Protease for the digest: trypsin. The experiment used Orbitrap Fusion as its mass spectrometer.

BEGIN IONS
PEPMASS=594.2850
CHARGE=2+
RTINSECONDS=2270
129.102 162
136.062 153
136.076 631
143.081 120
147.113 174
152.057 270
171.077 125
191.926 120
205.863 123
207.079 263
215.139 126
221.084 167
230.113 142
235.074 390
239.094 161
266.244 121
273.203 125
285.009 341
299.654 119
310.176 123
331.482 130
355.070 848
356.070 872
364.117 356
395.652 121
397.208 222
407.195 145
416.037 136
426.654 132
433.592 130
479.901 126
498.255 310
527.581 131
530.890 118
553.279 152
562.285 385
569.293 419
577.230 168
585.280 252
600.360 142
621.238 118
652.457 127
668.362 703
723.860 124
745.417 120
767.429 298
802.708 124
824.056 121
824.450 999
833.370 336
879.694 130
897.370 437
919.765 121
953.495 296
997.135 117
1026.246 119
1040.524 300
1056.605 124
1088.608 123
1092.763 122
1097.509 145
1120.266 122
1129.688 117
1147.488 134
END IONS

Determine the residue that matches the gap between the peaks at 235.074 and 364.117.
The residue matching the gap of 129.043 is glutamate (E), residue mass 129.043.

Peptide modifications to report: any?
Yes, specifically oxidation on M1.

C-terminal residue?
K (lysine).

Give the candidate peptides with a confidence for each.
M[Oxidation]SEGVVATSYK (confidence 99%)

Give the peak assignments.
ion	m/z
y1-H2O	129.10
imm(Y)	136.08
y1	147.11
b2-CH4SO	171.08
a2	207.08
b2	235.07
y2	310.18
b3	364.12
y3	397.21
y4	498.26
precursor-CH4SO^2+	562.29
y5	569.29
precursor-H2O^2+	585.28
y6	668.36
y7	767.43
y8	824.45
y9	953.50
y10	1040.52

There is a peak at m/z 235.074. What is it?
The peak at m/z 235.074 is the ion b2, which here means the first 2 residues (MS), charge 1+.